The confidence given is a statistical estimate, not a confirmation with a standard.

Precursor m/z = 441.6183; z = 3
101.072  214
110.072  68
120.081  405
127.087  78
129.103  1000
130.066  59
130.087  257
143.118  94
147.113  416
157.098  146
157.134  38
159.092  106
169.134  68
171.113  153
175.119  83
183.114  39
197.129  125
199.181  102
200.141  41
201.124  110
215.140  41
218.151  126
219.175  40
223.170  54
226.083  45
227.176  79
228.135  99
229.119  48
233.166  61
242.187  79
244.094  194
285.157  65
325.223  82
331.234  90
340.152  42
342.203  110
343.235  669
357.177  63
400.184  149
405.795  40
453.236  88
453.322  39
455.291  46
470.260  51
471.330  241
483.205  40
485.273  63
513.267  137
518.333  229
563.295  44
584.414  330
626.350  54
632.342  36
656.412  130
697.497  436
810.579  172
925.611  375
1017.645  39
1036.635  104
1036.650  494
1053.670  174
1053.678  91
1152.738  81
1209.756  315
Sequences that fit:
  LGVQDILLKPVK (confidence 50%)
  IGVQDILLKPVK (confidence 50%)
Identified fragments (best match): 101.072 (immonium Q) | 129.103 (y1-H2O) | 130.087 (y1-NH3) | 143.118 (a2) | 147.113 (y1) | 157.098 (internal GV) | 169.134 (internal PV-CO) | 171.113 (b2) | 197.129 (internal PV) | 199.181 (internal IL-CO) | 200.141 (internal VQ-CO) | 201.124 (internal DI-CO) | 227.176 (internal IL) | 228.135 (internal VQ) | 229.119 (internal DI) | 242.187 (a3) | 244.094 (internal QD) | 285.157 (internal GVQ) | 325.223 (y3-H2O) | 342.203 (internal DIL) | 343.235 (y3) | 357.177 (internal QDI) | 400.184 (internal GVQD) | 405.795 (y7^2+) | 453.322 (y4-H2O) | 455.291 (internal DILL) | 470.260 (internal QDIL) | 471.330 (y4) | 485.273 (a5) | 513.267 (b5) | 518.333 (y9-H2O^2+) | 584.414 (y5) | 626.350 (b6) | 697.497 (y6) | 810.579 (y7) | 925.611 (y8) | 1036.635 (y9-NH3) | 1053.670 (y9) | 1152.738 (y10) | 1209.756 (y11)

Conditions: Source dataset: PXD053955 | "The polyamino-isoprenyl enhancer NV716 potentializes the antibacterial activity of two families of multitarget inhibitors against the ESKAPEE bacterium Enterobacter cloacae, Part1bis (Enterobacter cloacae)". Sample species: Enterobacter cloacae. Conditions of this sample: strain: ATCC 23355; material: cell lysate; extract: streptavidin enrichment of click-labelled proteins. Proteins were cut into peptides with trypsin. MS used: Q Exactive Plus. These are deconvoluted peaks, so an ion of higher charge, the precursor included, can appear at its 1+ m/z.